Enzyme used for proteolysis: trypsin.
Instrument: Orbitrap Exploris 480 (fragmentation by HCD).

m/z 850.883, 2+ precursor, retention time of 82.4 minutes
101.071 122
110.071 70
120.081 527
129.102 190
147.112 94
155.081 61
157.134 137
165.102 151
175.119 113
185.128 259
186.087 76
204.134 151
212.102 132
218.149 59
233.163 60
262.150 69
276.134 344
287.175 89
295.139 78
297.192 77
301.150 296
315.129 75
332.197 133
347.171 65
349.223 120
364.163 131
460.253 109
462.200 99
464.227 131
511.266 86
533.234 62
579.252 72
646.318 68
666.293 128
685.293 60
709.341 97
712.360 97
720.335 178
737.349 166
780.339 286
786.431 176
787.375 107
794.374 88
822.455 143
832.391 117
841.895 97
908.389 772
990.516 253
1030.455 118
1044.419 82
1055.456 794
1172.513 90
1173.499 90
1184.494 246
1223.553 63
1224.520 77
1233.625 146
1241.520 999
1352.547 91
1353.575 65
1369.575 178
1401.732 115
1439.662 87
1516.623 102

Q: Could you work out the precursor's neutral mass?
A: First m/z − 1.00728, then × 2: 1699.751 Da.

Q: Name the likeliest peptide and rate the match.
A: IAFQGEFGANSDMASR
ID confidence: 99%

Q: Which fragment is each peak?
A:
- y12, 1241.520
- y10, 1055.456
- y9, 908.389
- F immonium, 120.081
- internal FQ, 276.134
- b2, 185.128
- y11, 1184.494
- y13, 1369.575
- a2, 157.134
- b3, 332.197
- y4, 464.227
- Q immonium, 101.071
- b8-H2O, 832.391
- y1, 175.119
- b4, 460.253
- internal FQGE, 462.200
- y13-NH3, 1352.547
- internal QG, 186.087
- internal QGE, 315.129
- y5, 579.252
- y2, 262.150
- b6, 646.318
- internal AFQ, 347.171
- y13 2+, 685.293

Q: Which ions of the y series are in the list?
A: y1, y2, y4, y5, y9, y10, y11, y12 and y13.

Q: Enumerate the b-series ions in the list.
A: b2, b3, b4 and b6.

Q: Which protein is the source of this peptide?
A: prephenate dehydratase (RL0139, Q1MN24, Rhizobium johnstonii), residues 8 to 23 (shared; other genes: 7).